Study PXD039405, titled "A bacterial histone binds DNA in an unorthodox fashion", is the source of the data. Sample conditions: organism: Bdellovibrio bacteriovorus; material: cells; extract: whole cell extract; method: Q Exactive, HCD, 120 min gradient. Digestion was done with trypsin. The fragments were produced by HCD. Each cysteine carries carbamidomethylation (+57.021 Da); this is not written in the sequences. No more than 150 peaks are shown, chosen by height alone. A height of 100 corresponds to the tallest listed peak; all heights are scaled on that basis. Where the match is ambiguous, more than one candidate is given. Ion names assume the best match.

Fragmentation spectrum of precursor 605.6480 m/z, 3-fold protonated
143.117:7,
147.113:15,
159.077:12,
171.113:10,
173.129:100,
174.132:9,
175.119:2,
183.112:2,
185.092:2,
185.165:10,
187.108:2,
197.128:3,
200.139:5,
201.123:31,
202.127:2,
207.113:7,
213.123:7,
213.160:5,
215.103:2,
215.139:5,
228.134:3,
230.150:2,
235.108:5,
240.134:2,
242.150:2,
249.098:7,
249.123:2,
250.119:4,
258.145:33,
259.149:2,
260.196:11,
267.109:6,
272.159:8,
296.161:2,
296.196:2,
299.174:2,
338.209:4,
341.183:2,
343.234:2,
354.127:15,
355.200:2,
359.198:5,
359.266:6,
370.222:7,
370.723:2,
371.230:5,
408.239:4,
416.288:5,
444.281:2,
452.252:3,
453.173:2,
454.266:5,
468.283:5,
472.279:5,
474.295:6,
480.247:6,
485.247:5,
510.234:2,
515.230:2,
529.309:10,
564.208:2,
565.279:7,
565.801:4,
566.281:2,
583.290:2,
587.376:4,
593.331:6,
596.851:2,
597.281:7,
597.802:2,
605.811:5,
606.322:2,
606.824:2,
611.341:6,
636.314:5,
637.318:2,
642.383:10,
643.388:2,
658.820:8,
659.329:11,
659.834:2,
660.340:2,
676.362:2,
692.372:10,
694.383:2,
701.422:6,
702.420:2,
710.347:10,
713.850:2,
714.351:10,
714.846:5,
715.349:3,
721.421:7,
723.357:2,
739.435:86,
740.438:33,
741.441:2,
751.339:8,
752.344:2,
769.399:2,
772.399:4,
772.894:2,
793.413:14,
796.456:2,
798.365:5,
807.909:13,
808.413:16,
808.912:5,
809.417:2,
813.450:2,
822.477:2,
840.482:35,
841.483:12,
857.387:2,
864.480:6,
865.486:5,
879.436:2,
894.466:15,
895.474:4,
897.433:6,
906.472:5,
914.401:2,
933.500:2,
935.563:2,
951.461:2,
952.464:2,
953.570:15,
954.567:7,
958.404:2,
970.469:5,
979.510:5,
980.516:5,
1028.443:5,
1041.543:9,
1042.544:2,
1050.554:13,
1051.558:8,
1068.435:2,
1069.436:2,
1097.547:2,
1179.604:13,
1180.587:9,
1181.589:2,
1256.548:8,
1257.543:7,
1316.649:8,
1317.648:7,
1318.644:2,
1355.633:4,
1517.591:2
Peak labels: 147.113 y1 +K; 260.196 y2 +L; 359.266 y3 +V; 474.295 y4 +D; 587.376 y5 +L; 701.422 y6 +N; 864.480 y7 +Y; 979.510 y8 +D; 1050.554 y9 +A; 1179.604 y10 +E; 1316.649 y11 +H; 658.820 y11^2; 772.399 y13^2 +VQ; 807.909 y14^2 +A; 201.123 b2 +SL; 272.159 b3 +A; 371.230 b4 +V; 951.461 b9; 713.850 y12-H2O^2; 714.351 y12-NH3^2; 183.112 b2-H2O; 173.129 a2; 343.234 a4; 299.174 internal AVQ; 453.173 internal HEAD; 174.132 a2+i; 202.127 b2+i; 702.420 y6+i; 772.894 y13^2+i; 808.413 y14^2+i; 808.912 y14^2+2i; 809.417 y14^2+3i; 865.486 y7+i; 952.464 b9+i; 980.516 y8+i; 1051.558 y9+i; 1317.648 y11+i; 1318.644 y11+2i
Candidate sequences:
- SLAVQHEADYNLDVLK (confidence 99%)
PTMs: none | Matched intensity: 33% | Bond coverage: 14 of 15 | Source protein: Uncharacterized protein (B9G79_14995, A0A1Z3NBF7) | Residues: 123-138 | Protein's organism: Bdellovibrio bacteriovorus | Measured neutral mass: 1813.922 Da
Probably mixed in: TGVLTPPEGVLK [z=2] - 159.077 b2; 258.145 b3; 416.288 y4; 472.279 b5; 642.383 y6; 739.435 y7; 840.482 y8; 953.570 y9